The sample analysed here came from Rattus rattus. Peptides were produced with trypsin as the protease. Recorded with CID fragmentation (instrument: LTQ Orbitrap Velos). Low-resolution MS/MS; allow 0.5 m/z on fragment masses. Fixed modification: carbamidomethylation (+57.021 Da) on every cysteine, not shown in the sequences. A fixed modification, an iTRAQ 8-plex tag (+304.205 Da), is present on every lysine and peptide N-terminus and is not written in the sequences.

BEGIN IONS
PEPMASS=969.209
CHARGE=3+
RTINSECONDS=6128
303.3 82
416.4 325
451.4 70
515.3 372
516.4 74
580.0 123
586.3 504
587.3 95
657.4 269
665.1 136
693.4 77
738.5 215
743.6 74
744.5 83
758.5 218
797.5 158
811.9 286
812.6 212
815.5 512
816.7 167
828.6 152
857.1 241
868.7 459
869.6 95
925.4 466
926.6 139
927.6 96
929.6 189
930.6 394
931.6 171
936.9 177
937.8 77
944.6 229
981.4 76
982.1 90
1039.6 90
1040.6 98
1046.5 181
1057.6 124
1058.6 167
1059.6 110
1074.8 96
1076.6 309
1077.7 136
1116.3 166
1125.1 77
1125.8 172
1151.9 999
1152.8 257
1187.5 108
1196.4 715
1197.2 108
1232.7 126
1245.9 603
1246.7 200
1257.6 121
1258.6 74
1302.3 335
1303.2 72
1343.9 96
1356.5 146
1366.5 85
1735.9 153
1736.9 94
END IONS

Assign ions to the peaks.
y2 at 303.3, y3 at 416.4, y4 at 515.3, y4 13C at 516.4, y5 at 586.3, y5 13C at 587.3, y6 at 657.4, b10(2+) at 665.1, b11(2+) at 738.5, b4 at 744.5, y7 at 758.5, y8-H2O at 797.5, b12(2+) at 811.9, y8 at 815.5, y8 13C at 816.7, b13(2+) at 868.7, b14(2+) at 925.4, y9-H2O at 926.6, b6 at 930.6, b6 13C at 931.6, y9 at 944.6, b15(2+) at 981.4, y10-H2O at 1039.6, y10-NH3 at 1040.6, b16(2+) at 1046.5, y10 at 1057.6, b17(2+) at 1074.8, b18-H2O(2+) at 1116.3, b18(2+) at 1125.1, b19-H2O(2+) at 1151.9, b20(2+) at 1196.4, b21(2+) at 1245.9, b22(2+) at 1302.3, b23(2+) at 1366.5, b13 at 1735.9, b13 13C at 1736.9

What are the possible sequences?
1. IVVQGEPGDEFFIILEGTAAVLQR	90%

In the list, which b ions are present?
b4, b6, b10, b11, b12, b13, b14, b15, b16, b17, b18, b20, b21, b22 and b23.

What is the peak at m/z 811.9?
At m/z 811.9 the ion is b12(2+), which denotes the first 12 residues (IVVQGEPGDEFF), charge 2+.

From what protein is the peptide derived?
cAMP-dependent protein kinase type I-alpha regulatory subunit (Prkar1a, P09456, Rattus norvegicus), residues 282 to 305; it is shared, with other genes numbering 1.

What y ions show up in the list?
y2, y3, y4, y5, y6, y7, y8, y9 and y10.